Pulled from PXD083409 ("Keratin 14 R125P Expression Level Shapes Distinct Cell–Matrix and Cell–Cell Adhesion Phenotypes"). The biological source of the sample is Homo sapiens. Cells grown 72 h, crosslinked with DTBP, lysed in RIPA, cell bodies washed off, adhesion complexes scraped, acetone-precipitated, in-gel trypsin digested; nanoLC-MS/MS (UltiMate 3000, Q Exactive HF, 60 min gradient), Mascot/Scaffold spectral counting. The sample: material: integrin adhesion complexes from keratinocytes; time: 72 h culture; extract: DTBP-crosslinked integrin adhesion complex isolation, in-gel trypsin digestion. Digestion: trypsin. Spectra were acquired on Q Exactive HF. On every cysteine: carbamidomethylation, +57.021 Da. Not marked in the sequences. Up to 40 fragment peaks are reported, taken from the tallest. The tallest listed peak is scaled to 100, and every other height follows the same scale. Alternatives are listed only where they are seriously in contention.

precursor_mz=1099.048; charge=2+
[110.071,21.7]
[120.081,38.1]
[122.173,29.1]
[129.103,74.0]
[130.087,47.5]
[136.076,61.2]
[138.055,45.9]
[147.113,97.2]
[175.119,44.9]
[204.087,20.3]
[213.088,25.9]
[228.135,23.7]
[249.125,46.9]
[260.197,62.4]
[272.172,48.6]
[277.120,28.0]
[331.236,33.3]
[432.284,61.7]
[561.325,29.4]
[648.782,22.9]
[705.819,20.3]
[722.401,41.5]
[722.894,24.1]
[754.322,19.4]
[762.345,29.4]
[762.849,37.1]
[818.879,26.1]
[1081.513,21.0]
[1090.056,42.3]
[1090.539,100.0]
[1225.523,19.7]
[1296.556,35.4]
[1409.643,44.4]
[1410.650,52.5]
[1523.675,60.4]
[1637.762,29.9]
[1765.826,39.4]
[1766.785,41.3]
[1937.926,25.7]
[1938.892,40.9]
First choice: (ac)-AYTNFDAERDALNIETAIK
Assignment confidence: low, 55%
Lower-ranked matches: another sequence or form - low, 45%
Peak labels:
imm(F) 120.08
y1-H2O 129.10
y1-NH3 130.09
imm(Y) 136.08
y1 147.11
LN internal 228.14
a2 249.13
y2 260.20
b2 277.12
y3 331.24
y4 432.28
y5 561.33
b11++ 648.78
y13++ 722.40
b6 754.32
b13++ 762.35
b13++ isotope 762.85
b14++ 818.88
p-H2O++ 1090.06
p-NH3++ 1090.54
b10 1225.52
b11 1296.56
b12 1409.64
b12 isotope 1410.65
b13 1523.68
b15 1765.83
b17 1937.93